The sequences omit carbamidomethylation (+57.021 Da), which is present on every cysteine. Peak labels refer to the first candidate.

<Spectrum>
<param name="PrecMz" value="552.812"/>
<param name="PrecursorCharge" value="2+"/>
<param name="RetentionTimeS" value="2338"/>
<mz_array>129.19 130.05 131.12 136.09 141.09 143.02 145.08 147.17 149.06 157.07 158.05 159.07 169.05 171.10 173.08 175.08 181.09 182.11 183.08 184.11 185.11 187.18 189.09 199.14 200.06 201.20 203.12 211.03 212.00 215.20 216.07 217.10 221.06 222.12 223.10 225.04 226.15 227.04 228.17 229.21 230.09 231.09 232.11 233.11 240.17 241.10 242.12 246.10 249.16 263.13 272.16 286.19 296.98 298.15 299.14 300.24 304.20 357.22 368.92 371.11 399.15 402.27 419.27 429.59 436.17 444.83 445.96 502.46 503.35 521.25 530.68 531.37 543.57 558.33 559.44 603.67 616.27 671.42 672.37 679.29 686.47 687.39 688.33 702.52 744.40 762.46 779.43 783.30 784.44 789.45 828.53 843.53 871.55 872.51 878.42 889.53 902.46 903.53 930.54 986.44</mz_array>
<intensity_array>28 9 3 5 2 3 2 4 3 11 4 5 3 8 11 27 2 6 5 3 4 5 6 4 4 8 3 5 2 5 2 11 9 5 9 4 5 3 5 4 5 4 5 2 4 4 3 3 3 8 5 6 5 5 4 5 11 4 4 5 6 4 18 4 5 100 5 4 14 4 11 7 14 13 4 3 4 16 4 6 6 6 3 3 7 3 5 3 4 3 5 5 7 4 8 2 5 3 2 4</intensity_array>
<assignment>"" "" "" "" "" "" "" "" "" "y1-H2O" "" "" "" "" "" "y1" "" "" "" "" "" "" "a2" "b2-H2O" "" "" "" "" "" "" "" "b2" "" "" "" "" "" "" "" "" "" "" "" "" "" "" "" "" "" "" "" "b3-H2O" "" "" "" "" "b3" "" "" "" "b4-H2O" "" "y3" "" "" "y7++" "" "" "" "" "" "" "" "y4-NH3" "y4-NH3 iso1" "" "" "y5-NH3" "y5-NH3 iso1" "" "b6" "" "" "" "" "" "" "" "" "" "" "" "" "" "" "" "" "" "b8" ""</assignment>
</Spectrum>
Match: TDSLIRPFR
Assignment confidence: confident, 99%
Alternatives: none close
Mods: none
Intensity explained: 36%
Backbone bonds with an ion: 4 of 8
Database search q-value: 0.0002
Taxon: Mycolicibacterium smegmatis
Residues the ladder does not order: T1-D2, L4-R6, P7-F8

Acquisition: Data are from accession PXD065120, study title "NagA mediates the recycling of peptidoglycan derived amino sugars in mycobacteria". organism=Mycolicibacterium smegmatis. Recorded for this sample: material: whole cells; medium: Middlebrook 7H9; time: mid-exponential phase (OD600 0.8); genotype: nagA deletion mutant. Digest: trypsin. Measured on Orbitrap Fusion. Fragment m/z values are accurate only to about 0.5.